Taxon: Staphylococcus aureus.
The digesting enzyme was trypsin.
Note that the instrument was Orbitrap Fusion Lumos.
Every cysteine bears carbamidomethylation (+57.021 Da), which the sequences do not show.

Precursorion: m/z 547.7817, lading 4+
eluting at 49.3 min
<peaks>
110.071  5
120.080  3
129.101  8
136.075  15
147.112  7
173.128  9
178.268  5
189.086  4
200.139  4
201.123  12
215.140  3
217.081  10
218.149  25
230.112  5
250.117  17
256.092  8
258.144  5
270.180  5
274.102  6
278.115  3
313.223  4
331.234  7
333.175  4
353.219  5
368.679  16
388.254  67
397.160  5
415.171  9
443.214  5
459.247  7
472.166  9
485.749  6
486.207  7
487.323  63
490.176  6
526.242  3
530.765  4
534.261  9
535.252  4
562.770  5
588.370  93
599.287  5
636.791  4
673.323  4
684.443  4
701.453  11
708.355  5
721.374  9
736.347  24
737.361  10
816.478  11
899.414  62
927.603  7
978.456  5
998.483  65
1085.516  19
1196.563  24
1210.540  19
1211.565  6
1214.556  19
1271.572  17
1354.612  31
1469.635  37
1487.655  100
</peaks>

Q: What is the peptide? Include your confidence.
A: NYHALHYVSEGTDLTVGLAK
Match probability: 0.99

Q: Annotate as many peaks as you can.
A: 110.071: immonium H | 129.101: y1-H2O | 136.075: immonium Y | 147.112: y1 | 189.086: int. SE-CO | 200.139: y2-H2O | 201.123: y2-NH3 | 215.140: int. LT | 217.081: int. SE | 218.149: y2 | 250.117: a2 | 256.092: int. SEG-H2O | 258.144: int. TVG | 270.180: int. VGL | 274.102: int. SEG | 278.115: b2 | 313.223: y3-H2O | 331.234: y3 | 368.679: b6²⁺ | 388.254: y4 | 397.160: b3-H2O | 415.171: b3 | 459.247: int. HALH | 486.207: b4 | 487.323: y5 | 588.370: y6 | 599.287: b5 | 701.453: y7 | 708.355: a6 | 736.347: b6 | 816.478: y8 | 899.414: b7 | 998.483: b8 | 1085.516: b9 | 1214.556: b10 | 1271.572: b11 | 1354.612: b12-H2O | 1469.635: b13-H2O | 1487.655: b13

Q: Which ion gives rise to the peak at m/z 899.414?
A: The ion at m/z 899.414 is b7, corresponding to the first 7 residues (NYHALHY), charge 1+.

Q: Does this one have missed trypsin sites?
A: There are none.

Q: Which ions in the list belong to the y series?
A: y1, y2, y3, y4, y5, y6, y7 and y8.

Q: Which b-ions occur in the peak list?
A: b2, b3, b4, b5, b6, b7, b8, b9, b10, b11 and b13.